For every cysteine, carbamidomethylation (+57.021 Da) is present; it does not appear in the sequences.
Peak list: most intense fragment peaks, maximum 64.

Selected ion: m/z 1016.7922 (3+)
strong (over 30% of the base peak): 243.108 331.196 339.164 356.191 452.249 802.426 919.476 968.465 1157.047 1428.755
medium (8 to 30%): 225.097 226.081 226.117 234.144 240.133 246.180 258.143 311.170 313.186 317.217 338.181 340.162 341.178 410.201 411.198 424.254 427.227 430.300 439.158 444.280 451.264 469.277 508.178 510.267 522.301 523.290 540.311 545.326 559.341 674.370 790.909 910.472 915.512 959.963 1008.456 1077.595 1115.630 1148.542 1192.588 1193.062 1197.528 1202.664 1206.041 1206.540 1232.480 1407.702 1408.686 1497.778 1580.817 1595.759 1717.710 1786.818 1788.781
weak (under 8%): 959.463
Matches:
#1 QNLLAPQNAVS[+79.9663]S[+79.9663]EETNDFKQETLPSK (prob. 0.85)
Mods: phosphorylation on S11 and phosphorylation on S12; Molecular formula: C123H200N34O52P2; Matched intensity: 50%; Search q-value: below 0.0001; Organism: Macaca mulatta; Observed mass: 3047.355 Da; Order not fixed by the main ion series: Q1-N2, P6-E14, T15-D17, F18-K19, S25-K26
Fragment annotation: 234.144: y2, 331.196: y3, 444.280: y4, 545.326: y5, 674.370: y6, 802.426: y7, 1077.595: y9, 1407.702: y12, 243.108: b2, 356.191: b3, 469.277: b4, 540.311: b5, 313.186: y3-H2O, 1206.041: y21-H3PO4++, 225.097: b2-H2O, 226.081: b2-NH3, 338.181: b3-H2O, 339.164: b3-NH3, 451.264: b4-H2O, 452.249: b4-NH3, 522.301: b5-H2O, 523.290: b5-NH3, 226.117: internal PQ, 340.162: internal PQN, 411.198: internal APQN, 510.267: internal PQNAV, 1206.540: y21-H3PO4++ 13C

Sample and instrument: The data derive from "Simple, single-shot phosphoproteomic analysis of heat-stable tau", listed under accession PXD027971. The study's record names Macaca mulatta and Rattus norvegicus. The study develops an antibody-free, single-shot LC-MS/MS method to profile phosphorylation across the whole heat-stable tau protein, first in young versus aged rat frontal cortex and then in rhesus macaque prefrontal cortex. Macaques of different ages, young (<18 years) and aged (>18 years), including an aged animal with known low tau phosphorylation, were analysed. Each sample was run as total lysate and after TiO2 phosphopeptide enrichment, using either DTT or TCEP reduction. Sample conditions: material: dorsolateral prefrontal cortex; time: 28.6 years of age; age group: aged; extract: heat-stable fraction, TiO2 phosphopeptide enrichment. The digestion used trypsin. Measured on Q Exactive.